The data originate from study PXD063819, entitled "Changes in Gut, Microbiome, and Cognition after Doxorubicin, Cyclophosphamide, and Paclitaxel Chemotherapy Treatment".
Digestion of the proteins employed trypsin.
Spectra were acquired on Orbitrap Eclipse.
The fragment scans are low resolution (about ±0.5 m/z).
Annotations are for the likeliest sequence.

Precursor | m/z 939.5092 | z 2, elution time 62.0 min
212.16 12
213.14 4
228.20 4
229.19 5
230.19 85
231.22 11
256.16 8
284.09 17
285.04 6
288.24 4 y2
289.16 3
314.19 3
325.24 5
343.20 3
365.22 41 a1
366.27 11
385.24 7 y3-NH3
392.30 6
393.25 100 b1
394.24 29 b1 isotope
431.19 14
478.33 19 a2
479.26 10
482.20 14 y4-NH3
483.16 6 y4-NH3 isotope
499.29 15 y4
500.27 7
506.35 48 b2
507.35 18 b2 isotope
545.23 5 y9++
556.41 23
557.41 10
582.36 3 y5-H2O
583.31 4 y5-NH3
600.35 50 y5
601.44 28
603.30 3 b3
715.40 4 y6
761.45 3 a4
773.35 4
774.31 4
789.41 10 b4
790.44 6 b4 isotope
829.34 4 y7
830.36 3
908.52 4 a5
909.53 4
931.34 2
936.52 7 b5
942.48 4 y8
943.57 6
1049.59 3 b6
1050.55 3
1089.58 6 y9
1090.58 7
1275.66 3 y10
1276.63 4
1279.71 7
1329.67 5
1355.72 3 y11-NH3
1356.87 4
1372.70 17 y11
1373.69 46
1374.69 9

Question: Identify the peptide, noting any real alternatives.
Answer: [TMT6plex]-YLPWFLNDTPNIR (99%)

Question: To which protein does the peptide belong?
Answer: NPC1-like intracellular cholesterol transporter 1 (Npc1l1, Q6T3U4), residues 1012 to 1024.

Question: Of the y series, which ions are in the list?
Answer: y2, y4, y5, y6, y7, y8, y9, y10 and y11.

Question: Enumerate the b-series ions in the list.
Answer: b1, b2, b3, b4, b5 and b6.

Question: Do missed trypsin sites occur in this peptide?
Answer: There are none.